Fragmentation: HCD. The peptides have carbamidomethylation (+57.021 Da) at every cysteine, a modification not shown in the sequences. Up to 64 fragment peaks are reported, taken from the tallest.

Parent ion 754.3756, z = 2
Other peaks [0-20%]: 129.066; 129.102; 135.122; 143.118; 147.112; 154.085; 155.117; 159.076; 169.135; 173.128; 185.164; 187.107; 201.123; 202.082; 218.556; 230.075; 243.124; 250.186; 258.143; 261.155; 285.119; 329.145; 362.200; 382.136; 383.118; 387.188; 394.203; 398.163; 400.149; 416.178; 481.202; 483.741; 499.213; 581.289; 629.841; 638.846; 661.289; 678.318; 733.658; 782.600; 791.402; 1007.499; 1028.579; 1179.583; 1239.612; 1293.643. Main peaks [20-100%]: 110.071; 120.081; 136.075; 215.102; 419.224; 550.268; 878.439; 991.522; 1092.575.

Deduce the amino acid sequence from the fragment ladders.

The precursor is at m/z 754.3756, its charge is 2+, and its neutral mass is 1506.737 Da.

With water plus a proton (19.018) as the starting point, the y ladder from the C-terminus reads:
y1 147.112: +128.094 = K
y2 261.155: +114.043 = N
y3 362.200: +101.045 = T
y4 419.224: +57.024 = G
y5 550.268: +131.044 = M
y6 678.318: +128.050 = Q
y7 791.402: +113.084 = L/I
y8 878.439: +87.037 = S
y9 991.522: +113.083 = L/I
y10 1092.575: +101.053 = T
y12 1293.643: +201.068 = tentatively N + S, order unknown
End of the y ladder to MH+: 214.10 = tentatively D + V, order unknown

b series, N-terminal end first, starting from the mass of a proton (1.007):
b2 215.102: +214.095 = tentatively D + V, order unknown
b3 329.145: +114.043 = N
b4 416.178: +87.033 = S

That gives <gap 214.095>NSTLSLQMGTNK; these steps do not settle the rest. Any L could be I.

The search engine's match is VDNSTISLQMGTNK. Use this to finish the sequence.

214.095 = VD (calculated 214.095)
Peptide mass: 1506.735 Da (calculated).

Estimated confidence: 99%
Peak annotations:
m/z 147.11: y1
m/z 261.16: y2
m/z 362.20: y3
m/z 419.22: y4
m/z 550.27: y5
m/z 678.32: y6
m/z 791.40: y7
m/z 878.44: y8
m/z 991.52: y9
m/z 1092.58: y10
m/z 1293.64: y12
m/z 215.10: b2
m/z 329.15: b3
m/z 416.18: b4
m/z 129.10: y1-H2O
m/z 661.29: y6-NH3
m/z 398.16: b4-H2O
m/z 499.21: b5-H2O
m/z 187.11: a2
m/z 159.08: internal GT
m/z 173.13: internal IS-CO
m/z 201.12: internal IS
m/z 202.08: internal NS
m/z 230.08: internal DN